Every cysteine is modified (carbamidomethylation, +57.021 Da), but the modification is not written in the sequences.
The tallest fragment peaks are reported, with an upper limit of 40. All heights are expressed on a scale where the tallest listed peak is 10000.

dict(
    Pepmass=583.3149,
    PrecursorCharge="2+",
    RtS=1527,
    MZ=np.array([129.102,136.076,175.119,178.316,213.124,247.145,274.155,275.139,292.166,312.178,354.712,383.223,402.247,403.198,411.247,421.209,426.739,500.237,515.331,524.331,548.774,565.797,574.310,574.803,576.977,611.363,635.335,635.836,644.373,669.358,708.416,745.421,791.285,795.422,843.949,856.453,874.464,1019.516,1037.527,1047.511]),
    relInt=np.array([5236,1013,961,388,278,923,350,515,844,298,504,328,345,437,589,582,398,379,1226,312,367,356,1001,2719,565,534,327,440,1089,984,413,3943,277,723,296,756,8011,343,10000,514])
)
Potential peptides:
- KYETELNLR - 0.99
PTMs: none
Theoretical neutral mass: 1164.6139 Da
Mass error: +1.2 ppm
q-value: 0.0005
Protein match: Keratin, type I cytoskeletal 14 (KRT14, P02533)
Measured neutral mass: 1164.615 Da
Residues the ladder does not order: N7-L8
Identified fragments: y1 (175.119), y3 (402.247), y4 (515.331), y5 (644.373), y6 (745.421), y7 (874.464), y8 (1037.527), b2 (292.166), b3 (421.209), y7-H2O (856.453), y8-H2O (1019.516), b2-H2O (274.155), b2-NH3 (275.139), b3-H2O (403.198), parent-H2O²⁺ (574.310), parent-NH3²⁺ (574.803), Y immonium (136.076)

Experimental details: The sample under study is from Homo sapiens. The sample: method: Orbitrap Fusion Lumos, trypsin digest, EThcD. Digest: trypsin. Method used for fragmentation: HCD.